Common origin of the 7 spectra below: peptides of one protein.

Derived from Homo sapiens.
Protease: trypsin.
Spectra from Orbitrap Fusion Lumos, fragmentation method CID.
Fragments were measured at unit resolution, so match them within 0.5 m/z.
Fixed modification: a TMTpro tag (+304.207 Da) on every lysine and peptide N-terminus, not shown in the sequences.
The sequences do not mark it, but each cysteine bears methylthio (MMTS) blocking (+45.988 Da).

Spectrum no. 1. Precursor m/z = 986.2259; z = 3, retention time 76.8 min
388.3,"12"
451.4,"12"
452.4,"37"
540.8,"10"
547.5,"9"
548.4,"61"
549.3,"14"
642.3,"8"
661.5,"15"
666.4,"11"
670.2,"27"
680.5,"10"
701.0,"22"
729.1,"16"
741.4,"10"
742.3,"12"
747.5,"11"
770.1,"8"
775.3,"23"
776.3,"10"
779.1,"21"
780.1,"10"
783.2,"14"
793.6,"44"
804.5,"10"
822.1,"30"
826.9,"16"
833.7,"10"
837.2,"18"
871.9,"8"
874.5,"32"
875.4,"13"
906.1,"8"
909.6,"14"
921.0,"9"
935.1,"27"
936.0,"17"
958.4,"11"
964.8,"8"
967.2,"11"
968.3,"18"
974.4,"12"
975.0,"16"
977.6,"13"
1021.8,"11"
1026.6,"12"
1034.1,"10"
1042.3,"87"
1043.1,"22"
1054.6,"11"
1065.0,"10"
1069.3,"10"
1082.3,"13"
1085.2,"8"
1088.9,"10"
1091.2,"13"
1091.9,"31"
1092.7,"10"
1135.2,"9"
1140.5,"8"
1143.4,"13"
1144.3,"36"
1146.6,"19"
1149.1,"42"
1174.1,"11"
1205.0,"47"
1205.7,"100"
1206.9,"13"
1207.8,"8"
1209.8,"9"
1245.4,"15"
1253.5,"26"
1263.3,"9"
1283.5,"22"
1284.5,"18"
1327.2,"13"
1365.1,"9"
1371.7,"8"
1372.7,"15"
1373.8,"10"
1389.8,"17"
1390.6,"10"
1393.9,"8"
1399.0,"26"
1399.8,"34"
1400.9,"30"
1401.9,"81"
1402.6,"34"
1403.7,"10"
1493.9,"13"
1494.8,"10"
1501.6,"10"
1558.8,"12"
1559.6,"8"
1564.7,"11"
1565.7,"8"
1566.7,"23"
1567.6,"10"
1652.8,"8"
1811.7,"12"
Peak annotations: 451.4 -> y1 +K, 548.4 -> y2 +P, 661.5 -> y3 +L, 775.3 -> y4 +N, 388.3 -> y4^2, 874.5 -> y5 +V, 1371.7 -> y10, 1144.3 -> y16^2, 1209.8 -> y17^2 +M, 452.4 -> b1 +F, 670.2 -> b3 +SM, 1399.8 -> b7, 729.1 -> b8^2 +G, 793.6 -> b9^2 +E, 822.1 -> b10^2 +G, 935.1 -> b12^2 +PE, 1042.3 -> b14^2 +VD, 1091.9 -> b15^2 +V, 1149.1 -> b16^2 +N, 1205.0 -> b17^2 +L, 642.3 -> a3, 1253.5 -> y18^2 or b18^2, 549.3 -> y2+i, 776.3 -> y4+i, 875.4 -> y5+i, 1400.9 -> b7+i
Sequence: FSMPSLKGEGPEVDVNLPK
Conf.: firm, 99%

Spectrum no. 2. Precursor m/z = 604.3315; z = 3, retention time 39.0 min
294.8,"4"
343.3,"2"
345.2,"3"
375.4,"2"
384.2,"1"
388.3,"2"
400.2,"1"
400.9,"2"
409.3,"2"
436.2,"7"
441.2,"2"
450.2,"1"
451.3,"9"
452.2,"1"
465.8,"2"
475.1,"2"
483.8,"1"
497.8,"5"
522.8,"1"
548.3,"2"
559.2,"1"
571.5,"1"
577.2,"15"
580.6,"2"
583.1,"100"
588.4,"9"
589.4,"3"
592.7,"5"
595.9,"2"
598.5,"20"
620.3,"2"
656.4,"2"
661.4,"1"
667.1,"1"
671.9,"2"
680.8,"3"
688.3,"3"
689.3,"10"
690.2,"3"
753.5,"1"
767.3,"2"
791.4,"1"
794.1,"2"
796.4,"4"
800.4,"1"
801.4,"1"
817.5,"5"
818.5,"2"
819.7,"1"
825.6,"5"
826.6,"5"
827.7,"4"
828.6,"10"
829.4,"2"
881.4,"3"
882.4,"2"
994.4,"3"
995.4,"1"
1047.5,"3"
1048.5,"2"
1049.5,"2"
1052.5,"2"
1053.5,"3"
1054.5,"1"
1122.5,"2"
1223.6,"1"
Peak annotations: 451.3 -> y1 +K, 588.4 -> y2 +H, 294.8 -> y2^2, 689.3 -> y3 +T, 345.2 -> y3^2, 817.5 -> y4 +Q, 688.3 -> y9^2, 436.2 -> b1 +M, 881.4 -> b5, 441.2 -> b5^2, 994.4 -> b6 +I, 497.8 -> b6^2, 1122.5 -> b7 +Q, 680.8 -> b9^2 +TH, 671.9 -> b9-H2O^2, 598.5 -> prec-H2O^3, 452.2 -> y1+i, 589.4 -> y2+i, 690.2 -> y3+i, 818.5 -> y4+i, 882.4 -> b5+i, 995.4 -> b6+i
Sequence: MPSM[Oxidation]NIQTHK
Conf.: firm, 98%

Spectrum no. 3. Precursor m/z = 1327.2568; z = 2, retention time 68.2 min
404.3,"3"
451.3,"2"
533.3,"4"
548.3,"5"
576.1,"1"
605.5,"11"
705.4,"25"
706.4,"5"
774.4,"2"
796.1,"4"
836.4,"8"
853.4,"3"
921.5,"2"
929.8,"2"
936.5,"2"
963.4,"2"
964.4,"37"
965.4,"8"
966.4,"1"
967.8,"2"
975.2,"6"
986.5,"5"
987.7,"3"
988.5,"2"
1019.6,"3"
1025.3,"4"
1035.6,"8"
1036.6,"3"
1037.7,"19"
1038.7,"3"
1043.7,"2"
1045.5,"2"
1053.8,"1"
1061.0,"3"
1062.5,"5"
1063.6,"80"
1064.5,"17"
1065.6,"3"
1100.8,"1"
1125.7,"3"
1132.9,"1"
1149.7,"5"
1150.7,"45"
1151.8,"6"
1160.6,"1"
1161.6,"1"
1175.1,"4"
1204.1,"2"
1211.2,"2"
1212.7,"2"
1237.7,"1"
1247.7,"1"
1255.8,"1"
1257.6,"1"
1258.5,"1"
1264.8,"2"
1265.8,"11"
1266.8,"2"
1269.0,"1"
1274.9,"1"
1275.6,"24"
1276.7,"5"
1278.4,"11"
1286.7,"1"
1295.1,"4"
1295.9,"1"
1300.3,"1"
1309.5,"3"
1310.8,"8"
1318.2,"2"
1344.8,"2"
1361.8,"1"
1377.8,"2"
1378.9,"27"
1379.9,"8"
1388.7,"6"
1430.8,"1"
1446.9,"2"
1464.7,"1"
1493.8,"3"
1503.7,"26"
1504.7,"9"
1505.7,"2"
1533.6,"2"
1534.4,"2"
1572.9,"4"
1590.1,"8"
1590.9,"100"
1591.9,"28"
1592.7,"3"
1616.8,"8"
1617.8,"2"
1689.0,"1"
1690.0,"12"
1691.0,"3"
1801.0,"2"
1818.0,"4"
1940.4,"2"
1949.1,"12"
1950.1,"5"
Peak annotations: 451.3 -> y1 +K, 548.3 -> y2 +P, 605.5 -> y3 +G, 1037.7 -> y4 +K, 1150.7 -> y5 +I, 1265.8 -> y6 +D, 1378.9 -> y7 +L, 1493.8 -> y8 +D, 1590.9 -> y9 +P, 796.1 -> y9^2, 1690.0 -> y10 +V, 1818.0 -> y11 +Q, 1949.1 -> y12 +M, 975.2 -> y12^2, 1061.0 -> y14^2 +GD, 1125.7 -> y15^2 +E, 404.3 -> b1 +V, 533.3 -> b2 +E, 705.4 -> b4 +GD, 836.4 -> b5 +M, 964.4 -> b6 +Q, 1063.6 -> b7 +V, 1160.6 -> b8 +P, 1275.6 -> b9 +D, 1388.7 -> b10 +L, 1503.7 -> b11 +D, 1616.8 -> b12 +I, 1572.9 -> y9-H2O, 1801.0 -> y11-NH3, 936.5 -> a6, 1035.6 -> a7, 706.4 -> b4+i, 965.4 -> b6+i, 1038.7 -> y4+i, 1064.5 -> b7+i, 1151.8 -> y5+i, 1161.6 -> b8+i, 1266.8 -> y6+i, 1276.7 -> b9+i, 1379.9 -> y7+i, 1504.7 -> b11+i, 1591.9 -> y9+i, 1617.8 -> b12+i, 1691.0 -> y10+i, 1950.1 -> y12+i
Sequence: VEGDMQVPDLDIKGPK
Conf.: firm, 99%

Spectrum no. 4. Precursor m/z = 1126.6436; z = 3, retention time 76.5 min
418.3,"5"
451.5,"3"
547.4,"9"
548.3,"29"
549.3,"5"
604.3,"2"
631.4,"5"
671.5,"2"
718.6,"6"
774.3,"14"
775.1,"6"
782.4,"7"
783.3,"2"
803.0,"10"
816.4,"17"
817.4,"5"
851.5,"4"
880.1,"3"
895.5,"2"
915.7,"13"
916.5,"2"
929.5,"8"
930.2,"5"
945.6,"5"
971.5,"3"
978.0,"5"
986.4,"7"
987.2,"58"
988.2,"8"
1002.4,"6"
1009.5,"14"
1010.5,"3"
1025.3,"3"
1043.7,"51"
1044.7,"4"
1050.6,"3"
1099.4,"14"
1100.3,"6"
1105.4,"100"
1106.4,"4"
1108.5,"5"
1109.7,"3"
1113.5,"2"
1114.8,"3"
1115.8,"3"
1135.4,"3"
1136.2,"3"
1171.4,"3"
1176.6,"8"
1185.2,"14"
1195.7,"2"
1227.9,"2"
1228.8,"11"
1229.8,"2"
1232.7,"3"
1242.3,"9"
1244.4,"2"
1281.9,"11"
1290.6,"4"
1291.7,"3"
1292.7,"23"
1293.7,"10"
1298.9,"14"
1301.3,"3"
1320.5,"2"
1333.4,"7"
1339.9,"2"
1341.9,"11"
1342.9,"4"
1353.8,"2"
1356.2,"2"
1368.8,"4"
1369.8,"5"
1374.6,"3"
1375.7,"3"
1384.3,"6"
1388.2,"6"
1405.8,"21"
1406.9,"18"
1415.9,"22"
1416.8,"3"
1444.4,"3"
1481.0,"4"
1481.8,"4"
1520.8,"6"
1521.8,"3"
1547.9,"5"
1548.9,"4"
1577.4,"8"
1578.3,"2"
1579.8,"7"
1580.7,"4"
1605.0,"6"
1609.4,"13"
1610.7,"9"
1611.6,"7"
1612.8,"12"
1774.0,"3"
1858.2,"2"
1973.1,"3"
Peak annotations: 548.3 -> y2 +PK, 782.4 -> y4 +SM[Oxidation], 895.5 -> y5 +L, 1009.5 -> y6 +N, 1108.5 -> y7 +V, 1195.7 -> y8 +S, 1292.7 -> y9 +P, 1405.8 -> y10 +L, 1520.8 -> y11 +D, 1774.0 -> y14 +PGV, 1281.9 -> y19^2, 1481.0 -> y23^2, 418.3 -> b1 +L, 547.4 -> b2 +E, 604.3 -> b3 +G, 816.4 -> b5 +PD, 1547.9 -> b9, 774.3 -> b9^2, 1605.0 -> b10 +G, 803.0 -> b10^2, 851.5 -> b11^2 +P, 880.1 -> b12^2 +G, 1858.2 -> b13 +V, 929.5 -> b13^2, 1973.1 -> b14 +D, 987.2 -> b14^2, 1043.7 -> b15^2 +L, 1185.2 -> b18^2 +PSV, 1242.3 -> b19^2 +N, 1298.9 -> b20^2 +L, 1415.9 -> b22^2 +SM[Oxidation], 915.7 -> b6 or y15^2, 1176.6 -> b18-H2O^2 or b18-NH3^2, 549.3 -> y2+i, 783.3 -> y4+i, 817.4 -> b5+i, 1010.5 -> y6+i, 1109.7 -> y7+i, 1293.7 -> y9+i, 1406.9 -> y10+i, 1521.8 -> y11+i, 1548.9 -> b9+i
Sequence: LEGPDVSLKGPGVDLPSVNLSM[Oxidation]PK
Conf.: firm, 99%

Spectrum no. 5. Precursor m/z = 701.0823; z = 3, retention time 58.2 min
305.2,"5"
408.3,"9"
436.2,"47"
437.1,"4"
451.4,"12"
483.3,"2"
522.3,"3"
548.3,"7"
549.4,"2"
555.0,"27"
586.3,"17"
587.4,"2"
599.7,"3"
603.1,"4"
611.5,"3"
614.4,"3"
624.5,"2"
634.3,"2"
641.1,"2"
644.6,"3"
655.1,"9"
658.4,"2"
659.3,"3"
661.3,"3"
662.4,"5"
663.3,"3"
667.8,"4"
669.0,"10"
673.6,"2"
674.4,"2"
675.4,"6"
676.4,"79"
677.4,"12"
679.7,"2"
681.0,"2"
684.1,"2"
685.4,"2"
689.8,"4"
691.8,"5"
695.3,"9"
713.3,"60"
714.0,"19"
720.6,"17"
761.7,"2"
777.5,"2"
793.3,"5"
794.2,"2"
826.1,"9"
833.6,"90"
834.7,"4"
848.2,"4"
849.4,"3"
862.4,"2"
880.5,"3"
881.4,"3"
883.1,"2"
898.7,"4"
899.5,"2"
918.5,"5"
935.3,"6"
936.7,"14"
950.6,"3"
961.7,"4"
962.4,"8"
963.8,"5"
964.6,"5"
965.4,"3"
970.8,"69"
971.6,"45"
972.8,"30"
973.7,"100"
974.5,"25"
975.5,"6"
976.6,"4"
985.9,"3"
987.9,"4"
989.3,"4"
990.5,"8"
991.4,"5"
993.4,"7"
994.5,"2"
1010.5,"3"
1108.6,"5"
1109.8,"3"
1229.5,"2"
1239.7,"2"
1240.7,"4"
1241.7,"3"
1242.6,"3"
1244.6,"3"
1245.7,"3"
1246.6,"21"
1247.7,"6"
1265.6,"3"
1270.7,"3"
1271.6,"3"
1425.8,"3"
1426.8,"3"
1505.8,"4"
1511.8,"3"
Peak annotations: 451.4 -> y1 +K, 676.4 -> y3 +PQ, 1108.6 -> y4 +K, 555.0 -> y4^2, 611.5 -> y5^2 +I, 655.1 -> y6^2 +S, 720.6 -> y7^2 +M, 833.6 -> y9^2 +PE, 436.2 -> b1 +M, 662.4 -> b3 +PE, 793.3 -> b4 +M, 880.5 -> b5 +S, 993.4 -> b6 +I, 1425.8 -> b7 +K, 713.3 -> b7^2, 826.1 -> b9^2 +PQ, 658.4 -> y3-H2O, 634.3 -> a3, 408.3 -> a1 or y5^3, 695.3 -> prec-H2O^3, 437.1 -> b1+i, 677.4 -> y3+i, 794.2 -> b4+i, 994.5 -> b6+i, 1109.8 -> y4+i, 1426.8 -> b7+i
Sequence: MPEMSIKPQK
Conf.: firm, 99%

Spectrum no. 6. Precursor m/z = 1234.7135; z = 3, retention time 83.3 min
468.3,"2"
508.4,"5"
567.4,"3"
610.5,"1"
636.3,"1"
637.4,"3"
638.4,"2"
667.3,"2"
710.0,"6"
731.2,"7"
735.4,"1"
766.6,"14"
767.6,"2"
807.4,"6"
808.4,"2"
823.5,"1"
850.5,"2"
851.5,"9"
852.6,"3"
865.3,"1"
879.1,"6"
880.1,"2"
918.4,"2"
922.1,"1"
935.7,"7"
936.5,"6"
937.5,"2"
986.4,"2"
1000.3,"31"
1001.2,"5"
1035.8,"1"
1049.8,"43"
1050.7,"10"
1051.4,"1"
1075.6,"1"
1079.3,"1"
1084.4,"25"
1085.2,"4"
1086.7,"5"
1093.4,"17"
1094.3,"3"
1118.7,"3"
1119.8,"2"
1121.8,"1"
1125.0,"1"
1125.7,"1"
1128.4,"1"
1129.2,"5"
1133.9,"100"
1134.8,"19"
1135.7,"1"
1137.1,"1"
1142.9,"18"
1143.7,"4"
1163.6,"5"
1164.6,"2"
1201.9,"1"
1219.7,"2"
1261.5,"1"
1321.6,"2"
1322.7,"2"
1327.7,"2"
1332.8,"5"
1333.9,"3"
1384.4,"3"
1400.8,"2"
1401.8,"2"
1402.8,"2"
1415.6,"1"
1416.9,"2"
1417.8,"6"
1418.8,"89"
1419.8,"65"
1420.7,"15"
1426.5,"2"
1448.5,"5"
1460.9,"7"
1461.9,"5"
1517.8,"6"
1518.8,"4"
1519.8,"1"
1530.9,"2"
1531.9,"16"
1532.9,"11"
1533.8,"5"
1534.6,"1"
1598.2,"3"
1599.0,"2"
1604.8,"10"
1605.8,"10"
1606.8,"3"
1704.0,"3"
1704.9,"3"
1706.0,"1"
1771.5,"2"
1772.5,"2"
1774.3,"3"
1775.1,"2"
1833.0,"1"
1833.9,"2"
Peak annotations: 508.4 -> y2 +GK, 637.4 -> y3 +E, 807.4 -> y5 +GL, 1163.6 -> y8 +NIE, 1321.6 -> y10 +SA, 1418.8 -> y11 +P, 710.0 -> y11^2, 1517.8 -> y12 +V, 1604.8 -> y13 +S, 1704.0 -> y14 +V, 1833.0 -> y15 +E, 1426.5 -> y25^2, 851.5 -> b3 +GGK, 1118.7 -> b6 +PGL, 1332.8 -> b8 +TI, 1460.9 -> b9 +Q, 1531.9 -> b10 +A, 766.6 -> b10^2, 879.1 -> b12^2 +PQ, 935.7 -> b13^2 +L, 1000.3 -> b14^2 +E, 1049.8 -> b15^2 +V, 1093.4 -> b16^2 +S, 1142.9 -> b17^2 +V, 1448.5 -> b23^2, 1401.8 -> y11-NH3, 1133.9 -> b17-H2O^2, 1084.4 -> b16-H2O^2 or b16-NH3^2, 808.4 -> y5+i, 1119.8 -> b6+i, 1164.6 -> y8+i, 1322.7 -> y10+i, 1333.9 -> b8+i, 1402.8 -> y11-NH3+i, 1419.8 -> y11+i, 1461.9 -> b9+i, 1518.8 -> y12+i, 1532.9 -> b10+i, 1605.8 -> y13+i, 1704.9 -> y14+i
Sequence: GGKPGLTIQAPQLEVSVPSANIEGLEGK
Conf.: firm, 99%

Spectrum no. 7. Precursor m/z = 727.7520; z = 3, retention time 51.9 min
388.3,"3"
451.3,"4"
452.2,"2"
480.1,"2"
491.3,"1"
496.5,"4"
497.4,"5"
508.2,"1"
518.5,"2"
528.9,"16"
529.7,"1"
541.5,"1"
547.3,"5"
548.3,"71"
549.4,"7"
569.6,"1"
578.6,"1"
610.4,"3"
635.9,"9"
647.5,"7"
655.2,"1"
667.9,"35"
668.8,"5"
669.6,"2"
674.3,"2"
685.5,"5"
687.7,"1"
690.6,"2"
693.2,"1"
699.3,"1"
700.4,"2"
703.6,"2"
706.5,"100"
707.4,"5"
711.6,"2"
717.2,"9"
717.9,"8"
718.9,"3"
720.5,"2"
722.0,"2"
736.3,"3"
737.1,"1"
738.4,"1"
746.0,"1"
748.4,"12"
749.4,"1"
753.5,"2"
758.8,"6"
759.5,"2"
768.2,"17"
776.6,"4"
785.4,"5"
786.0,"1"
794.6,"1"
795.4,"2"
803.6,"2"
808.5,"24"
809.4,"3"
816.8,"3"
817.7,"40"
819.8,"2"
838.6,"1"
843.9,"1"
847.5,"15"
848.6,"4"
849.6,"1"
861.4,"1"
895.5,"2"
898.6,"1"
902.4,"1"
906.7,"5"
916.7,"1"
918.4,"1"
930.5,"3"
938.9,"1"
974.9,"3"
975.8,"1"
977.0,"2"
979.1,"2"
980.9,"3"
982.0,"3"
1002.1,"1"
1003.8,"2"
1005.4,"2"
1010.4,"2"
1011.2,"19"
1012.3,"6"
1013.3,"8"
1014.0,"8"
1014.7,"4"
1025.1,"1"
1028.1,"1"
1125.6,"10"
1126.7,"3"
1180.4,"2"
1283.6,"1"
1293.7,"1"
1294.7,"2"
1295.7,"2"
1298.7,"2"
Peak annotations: 451.3 -> y1 +K, 548.3 -> y2 +P, 647.5 -> y3 +V, 748.4 -> y4 +T, 847.5 -> y5 +V, 1125.6 -> y7 +YD, 528.9 -> b4^2, 610.4 -> b5^2 +Y, 667.9 -> b6^2 +D, 717.2 -> b7^2 +V, 768.2 -> b8^2 +T, 817.7 -> b9^2 +V, 808.5 -> b9-H2O^2, 549.4 -> y2+i, 749.4 -> y4+i, 848.6 -> y5+i, 1126.7 -> y7+i
Sequence: M[Oxidation]KGDYDVTVPK
Conf.: firm, 99%

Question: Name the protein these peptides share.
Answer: Neuroblast differentiation-associated protein AHNAK (AHNAK, Q09666).